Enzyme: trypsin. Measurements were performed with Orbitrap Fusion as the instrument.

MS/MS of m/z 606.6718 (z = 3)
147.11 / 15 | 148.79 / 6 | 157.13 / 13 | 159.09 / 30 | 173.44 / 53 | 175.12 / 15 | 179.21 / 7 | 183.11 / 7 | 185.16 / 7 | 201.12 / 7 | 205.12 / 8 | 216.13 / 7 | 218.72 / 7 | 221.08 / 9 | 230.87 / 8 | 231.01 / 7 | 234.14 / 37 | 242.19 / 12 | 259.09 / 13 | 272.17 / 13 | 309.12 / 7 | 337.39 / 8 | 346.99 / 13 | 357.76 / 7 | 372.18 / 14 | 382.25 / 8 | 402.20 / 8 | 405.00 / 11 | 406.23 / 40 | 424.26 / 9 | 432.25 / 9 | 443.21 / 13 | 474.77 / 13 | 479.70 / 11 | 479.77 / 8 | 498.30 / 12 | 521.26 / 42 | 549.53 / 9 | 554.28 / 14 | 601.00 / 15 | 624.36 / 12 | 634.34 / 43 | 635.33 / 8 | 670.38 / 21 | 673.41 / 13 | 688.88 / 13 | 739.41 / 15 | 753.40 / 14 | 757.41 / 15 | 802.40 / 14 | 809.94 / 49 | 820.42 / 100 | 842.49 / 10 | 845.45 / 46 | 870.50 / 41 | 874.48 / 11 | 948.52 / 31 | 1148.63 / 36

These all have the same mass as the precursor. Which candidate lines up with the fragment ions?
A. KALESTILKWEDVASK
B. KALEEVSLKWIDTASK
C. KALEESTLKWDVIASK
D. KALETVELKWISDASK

Choose B, KALEEVSLKWIDTASK.

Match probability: 0.99
Peak identities: {"147.11": "y1", "159.09": "imm(W)", "183.11": "b2-NH3", "201.12": "internal SL", "216.13": "y2-H2O", "234.14": "y2", "242.19": "internal LK", "259.09": "internal EE", "372.18": "internal LEE", "402.20": "y7-NH3 2+", "406.23": "y4", "424.26": "b4-H2O", "474.77": "y8 2+", "521.26": "y5", "554.28": "b5-NH3", "601.00": "p-NH3 3+", "624.36": "y11 2+", "634.34": "y6", "670.38": "b6", "688.88": "y12 2+", "739.41": "b7-H2O", "753.40": "y13 2+", "757.41": "b7", "809.94": "y14 2+", "820.42": "y7", "845.45": "y15 2+", "870.50": "b8", "948.52": "y8", "1148.63": "y10"}